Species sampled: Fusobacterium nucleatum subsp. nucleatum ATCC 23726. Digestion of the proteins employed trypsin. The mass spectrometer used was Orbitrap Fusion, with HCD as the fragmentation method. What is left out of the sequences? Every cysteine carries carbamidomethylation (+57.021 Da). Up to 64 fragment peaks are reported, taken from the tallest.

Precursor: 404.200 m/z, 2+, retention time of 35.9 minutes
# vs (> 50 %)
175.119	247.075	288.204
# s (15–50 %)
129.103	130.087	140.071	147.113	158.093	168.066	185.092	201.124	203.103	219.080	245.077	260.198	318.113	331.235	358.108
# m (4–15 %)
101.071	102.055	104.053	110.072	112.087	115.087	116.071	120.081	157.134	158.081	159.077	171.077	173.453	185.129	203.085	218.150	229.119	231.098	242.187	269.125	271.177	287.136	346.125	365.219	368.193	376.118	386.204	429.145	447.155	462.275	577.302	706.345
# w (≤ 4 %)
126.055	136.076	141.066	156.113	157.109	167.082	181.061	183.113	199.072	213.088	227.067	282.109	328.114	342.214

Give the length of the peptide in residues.
The peptide has 7 residues.

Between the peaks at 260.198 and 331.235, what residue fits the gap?
With a residue mass of 71.037, alanine (A) matches the gap of 71.037.

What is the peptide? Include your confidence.
1. TEDMALK (confidence 0.99)

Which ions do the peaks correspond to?
y(1) at 147.11, y(2) at 260.20, y(3) at 331.24, y(4) at 462.28, y(5) at 577.30, y(6) at 706.35, b(2) at 231.10, b(3) at 346.13, y(1)-H2O at 129.10, y(1)-NH3 at 130.09, y(2)-H2O at 242.19, b(2)-H2O at 213.09, b(3)-H2O at 328.11, a(2) at 203.10, internal DMA at 318.11, internal EDM-H2O at 358.11, internal EDM at 376.12, internal EDMA at 447.16, E immonium at 102.06, M immonium at 104.05

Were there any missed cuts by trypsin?
No missed cleavages.

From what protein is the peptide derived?
Transcriptional regulator, MarR family (HMPREF0397_0330, D5RAU5), residues 22 to 28.

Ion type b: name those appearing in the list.
b2 and b3.